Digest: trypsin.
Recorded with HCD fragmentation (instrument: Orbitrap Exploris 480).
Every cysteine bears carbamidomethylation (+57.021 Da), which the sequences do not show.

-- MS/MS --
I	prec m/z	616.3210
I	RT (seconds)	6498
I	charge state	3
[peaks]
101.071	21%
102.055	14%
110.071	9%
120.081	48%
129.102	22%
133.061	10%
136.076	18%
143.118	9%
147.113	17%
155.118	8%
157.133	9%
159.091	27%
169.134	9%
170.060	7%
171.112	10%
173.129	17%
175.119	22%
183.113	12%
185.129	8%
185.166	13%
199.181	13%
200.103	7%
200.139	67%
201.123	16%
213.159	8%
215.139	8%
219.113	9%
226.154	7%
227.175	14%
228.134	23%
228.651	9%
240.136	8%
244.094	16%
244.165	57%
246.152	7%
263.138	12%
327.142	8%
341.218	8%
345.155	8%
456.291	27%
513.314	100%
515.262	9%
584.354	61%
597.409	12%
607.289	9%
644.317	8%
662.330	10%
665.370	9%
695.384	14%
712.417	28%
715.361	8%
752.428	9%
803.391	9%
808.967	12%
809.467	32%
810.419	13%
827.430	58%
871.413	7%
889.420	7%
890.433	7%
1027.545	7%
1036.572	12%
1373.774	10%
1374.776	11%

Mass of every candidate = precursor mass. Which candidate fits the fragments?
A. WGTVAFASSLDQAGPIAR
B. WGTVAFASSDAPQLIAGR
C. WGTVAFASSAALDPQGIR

Option A: WGTVAFASSLDQAGPIAR. Per candidate, the matched b and y ions number 12 for A, 5 for B and 5 for C.

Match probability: 99%
Fragment matches: 175.119 y1; 246.152 y2; 456.291 y4; 228.651 y4(2+); 513.314 y5; 584.354 y6; 712.417 y7; 827.430 y8; 1027.545 y10; 345.155 b3; 515.262 b5; 662.330 b6; 695.384 y7-17; 810.419 y8-17; 327.142 b3-18; 644.317 b6-18; 715.361 b7-18; 889.420 b9-18; 143.118 VA-28 internal; 157.133 IA-28 internal; 171.112 VA internal; 173.129 TV-28 internal; 183.113 TV-18 internal; 185.129 IA internal; 200.103 QA internal; 201.123 TV internal; 219.113 AF internal; 244.094 DQ internal; 101.071 Imm-Q; 120.081 Imm-F; 159.091 Imm-W